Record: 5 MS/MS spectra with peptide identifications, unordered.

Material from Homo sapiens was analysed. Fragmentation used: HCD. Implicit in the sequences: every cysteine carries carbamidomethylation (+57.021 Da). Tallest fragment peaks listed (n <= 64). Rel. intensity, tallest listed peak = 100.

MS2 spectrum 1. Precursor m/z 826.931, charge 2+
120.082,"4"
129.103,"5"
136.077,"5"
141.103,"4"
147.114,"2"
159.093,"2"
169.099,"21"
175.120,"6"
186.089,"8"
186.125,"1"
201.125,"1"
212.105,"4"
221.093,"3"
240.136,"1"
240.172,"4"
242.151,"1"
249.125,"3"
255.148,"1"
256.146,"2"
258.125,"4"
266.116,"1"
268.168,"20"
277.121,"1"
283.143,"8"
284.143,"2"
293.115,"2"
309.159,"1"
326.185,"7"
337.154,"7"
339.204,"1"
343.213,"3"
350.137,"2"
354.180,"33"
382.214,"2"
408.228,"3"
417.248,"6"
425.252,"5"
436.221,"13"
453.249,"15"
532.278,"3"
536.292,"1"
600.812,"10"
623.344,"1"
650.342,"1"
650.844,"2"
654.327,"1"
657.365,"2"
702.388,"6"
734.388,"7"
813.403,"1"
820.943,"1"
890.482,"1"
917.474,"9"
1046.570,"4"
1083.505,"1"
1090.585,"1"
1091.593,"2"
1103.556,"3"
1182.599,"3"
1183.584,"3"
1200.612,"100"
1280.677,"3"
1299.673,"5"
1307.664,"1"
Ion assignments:
175.120	y1+
417.248	y3+
532.278	y4+
702.388	y6+
917.474	y8+
1103.556	y9+
1200.612	y10+
600.812	y10++
1299.673	y11+
650.342	y11++
734.388	y13++
186.089	b2+
283.143	b3+
354.180	b4+
453.249	b5+
1182.599	y10-H2O+
1183.584	y10-NH3+
266.116	b3-NH3+
337.154	b4-NH3+
436.221	b5-NH3+
255.148	a3+
326.185	a4+
425.252	a5+
141.103	internal PA-CO
169.099	internal PA
212.105	internal NP
256.146	internal PW-CO
268.168	internal PAV
284.143	internal PW
382.214	internal NPAV
159.093	immonium W
650.844	y11++ isotope
Best match: ANPAVPWSQGIDIER
P(correct): 99%

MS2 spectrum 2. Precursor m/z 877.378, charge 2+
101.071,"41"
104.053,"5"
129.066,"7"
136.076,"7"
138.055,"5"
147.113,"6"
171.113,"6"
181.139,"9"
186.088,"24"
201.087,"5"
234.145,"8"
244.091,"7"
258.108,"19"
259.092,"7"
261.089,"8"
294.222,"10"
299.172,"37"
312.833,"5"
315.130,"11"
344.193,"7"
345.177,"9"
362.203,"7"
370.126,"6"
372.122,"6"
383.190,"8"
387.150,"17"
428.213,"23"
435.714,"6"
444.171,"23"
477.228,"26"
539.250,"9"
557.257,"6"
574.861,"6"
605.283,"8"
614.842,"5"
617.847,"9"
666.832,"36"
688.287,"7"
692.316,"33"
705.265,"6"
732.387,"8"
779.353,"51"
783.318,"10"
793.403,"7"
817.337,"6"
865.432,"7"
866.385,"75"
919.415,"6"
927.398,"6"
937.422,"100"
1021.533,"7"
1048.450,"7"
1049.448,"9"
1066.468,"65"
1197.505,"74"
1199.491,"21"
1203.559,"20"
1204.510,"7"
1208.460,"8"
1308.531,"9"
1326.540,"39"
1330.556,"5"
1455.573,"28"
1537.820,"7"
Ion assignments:
147.113	y1+
234.145	y2+
362.203	y3+
477.228	y4+
605.283	y5+
692.316	y6+
779.353	y7+
866.385	y8+
937.422	y9+
1066.468	y10+
1197.505	y11+
1326.540	y12+
171.113	b2+
299.172	b3+
428.213	b4+
557.257	b5+
817.337	b7+
344.193	y3-H2O+
345.177	y3-NH3+
919.415	y9-H2O+
1048.450	y10-H2O+
1049.448	y10-NH3+
1308.531	y12-H2O+
783.318	y14-H2O++
539.250	b5-H2O+
186.088	internal GQ
201.087	internal EA
244.091	internal QD
258.108	internal QE
259.092	internal EE
261.089	internal EM
315.130	internal GQE
387.150	internal QEE
444.171	internal GQEE
101.071	immonium Q
104.053	immonium M
Best match: IGQEEMEASSSQDQSK
P(correct): 99%

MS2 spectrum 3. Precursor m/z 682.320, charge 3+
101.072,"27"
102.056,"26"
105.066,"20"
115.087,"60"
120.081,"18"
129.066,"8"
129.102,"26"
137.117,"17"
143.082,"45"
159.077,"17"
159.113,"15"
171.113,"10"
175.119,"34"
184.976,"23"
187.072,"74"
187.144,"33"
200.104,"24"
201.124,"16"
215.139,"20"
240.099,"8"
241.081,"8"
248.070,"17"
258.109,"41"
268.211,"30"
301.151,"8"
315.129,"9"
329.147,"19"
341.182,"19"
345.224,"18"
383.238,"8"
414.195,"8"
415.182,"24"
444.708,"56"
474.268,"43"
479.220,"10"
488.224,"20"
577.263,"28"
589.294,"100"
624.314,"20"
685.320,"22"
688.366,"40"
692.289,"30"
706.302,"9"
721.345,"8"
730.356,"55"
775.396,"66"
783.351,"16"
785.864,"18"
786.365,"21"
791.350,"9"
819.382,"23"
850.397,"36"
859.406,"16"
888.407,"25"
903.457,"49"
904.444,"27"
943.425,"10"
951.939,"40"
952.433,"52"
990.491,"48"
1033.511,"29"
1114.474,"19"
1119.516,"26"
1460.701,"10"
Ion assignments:
175.119	y1+
345.224	y3+
474.268	y4+
589.294	y5+
688.366	y6+
775.396	y7+
903.457	y9+
990.491	y10+
1119.516	y11+
624.314	y12++
730.356	y14++
951.939	y18++
143.082	b2+
200.104	b3+
329.147	b4+
721.345	y14-H2O++
785.864	y15-H2O++
786.365	y15-NH3++
850.397	y16-NH3++
943.425	y18-NH3++
115.087	a2+
301.151	a4+
129.066	internal AG
159.077	internal AS
171.113	internal VA
187.072	internal GE
240.099	internal EQ-H2O
258.109	internal EQ
315.129	internal GEQ
341.182	internal PDK
415.182	internal DEVA
101.072	immonium Q
102.056	immonium E
952.433	y18++ isotope
Best match: AAGEQEPDKESGASVDEVAR
P(correct): 99%

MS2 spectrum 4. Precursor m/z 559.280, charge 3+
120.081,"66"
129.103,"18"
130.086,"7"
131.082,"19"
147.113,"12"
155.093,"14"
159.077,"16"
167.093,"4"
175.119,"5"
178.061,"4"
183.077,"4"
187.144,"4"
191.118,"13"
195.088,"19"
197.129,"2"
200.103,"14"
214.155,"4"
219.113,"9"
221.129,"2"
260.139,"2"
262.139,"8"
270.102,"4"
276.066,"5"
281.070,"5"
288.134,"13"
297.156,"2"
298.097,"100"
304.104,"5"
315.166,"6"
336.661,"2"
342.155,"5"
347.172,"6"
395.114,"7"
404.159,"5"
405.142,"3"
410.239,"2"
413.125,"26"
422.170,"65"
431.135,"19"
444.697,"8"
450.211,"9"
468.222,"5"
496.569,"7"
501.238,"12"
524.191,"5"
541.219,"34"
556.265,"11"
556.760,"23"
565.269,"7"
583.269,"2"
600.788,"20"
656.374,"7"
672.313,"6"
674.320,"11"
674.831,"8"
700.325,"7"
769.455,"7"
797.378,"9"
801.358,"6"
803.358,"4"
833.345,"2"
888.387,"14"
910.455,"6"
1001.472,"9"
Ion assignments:
147.113	y1+
262.139	y2+
422.170	y3+
672.313	y5+
336.661	y5++
801.358	y6+
888.387	y7+
444.697	y7++
1001.472	y8+
501.238	y8++
565.269	y9++
600.788	y10++
674.320	y11++
129.103	y1-H2O+
130.086	y1-NH3+
404.159	y3-H2O+
405.142	y3-NH3+
541.219	y4-H2O+
556.265	y9-H2O++
556.760	y9-NH3++
131.082	internal GT-CO
159.077	internal GT
191.118	internal FA-CO
200.103	internal AQ
219.113	internal FA
270.102	internal HC-CO
276.066	internal CD
298.097	internal HC
347.172	internal FAQ
413.125	internal HCD
120.081	immonium F
Best match: [Acetyl]-KGTFAQLSELHCDK
P(correct): 85%
Runners-up: K[Acetyl]GTFAQLSELHCDK, 5%

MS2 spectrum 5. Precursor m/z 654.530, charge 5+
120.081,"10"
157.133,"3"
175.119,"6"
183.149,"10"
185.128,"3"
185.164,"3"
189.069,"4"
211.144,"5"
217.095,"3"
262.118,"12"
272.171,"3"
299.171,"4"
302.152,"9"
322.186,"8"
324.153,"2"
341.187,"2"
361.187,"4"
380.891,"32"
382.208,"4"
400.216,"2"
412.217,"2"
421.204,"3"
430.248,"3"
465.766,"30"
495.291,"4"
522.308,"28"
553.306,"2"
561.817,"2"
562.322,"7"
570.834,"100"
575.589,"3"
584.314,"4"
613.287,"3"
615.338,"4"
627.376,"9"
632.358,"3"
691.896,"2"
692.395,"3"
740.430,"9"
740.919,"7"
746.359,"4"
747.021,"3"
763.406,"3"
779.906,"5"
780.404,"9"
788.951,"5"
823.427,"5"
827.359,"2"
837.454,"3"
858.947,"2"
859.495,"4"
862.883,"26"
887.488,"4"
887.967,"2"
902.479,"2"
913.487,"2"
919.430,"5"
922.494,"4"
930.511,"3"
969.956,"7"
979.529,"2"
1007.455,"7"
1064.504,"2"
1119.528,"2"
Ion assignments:
175.119	y1+
272.171	y2+
632.358	y5+
859.495	y7+
430.248	y7++
465.766	y8++
522.308	y9++
570.834	y10++
380.891	y10+++
627.376	y11++
691.896	y12++
740.430	y13++
788.951	y14++
1064.504	b19++
615.338	y5-NH3+
562.322	y10-NH3++
157.133	internal LA-CO
183.149	internal LP-CO
185.128	internal LA
189.069	internal MG
211.144	internal LP
299.171	internal AQV
302.152	internal MGL
324.153	internal PPE
120.081	immonium F
692.395	y12++ isotope
Best match: HLSYTCKMGLVSCGPPPELPLAQVFGRPR as its M+1 isotope
P(correct): 90%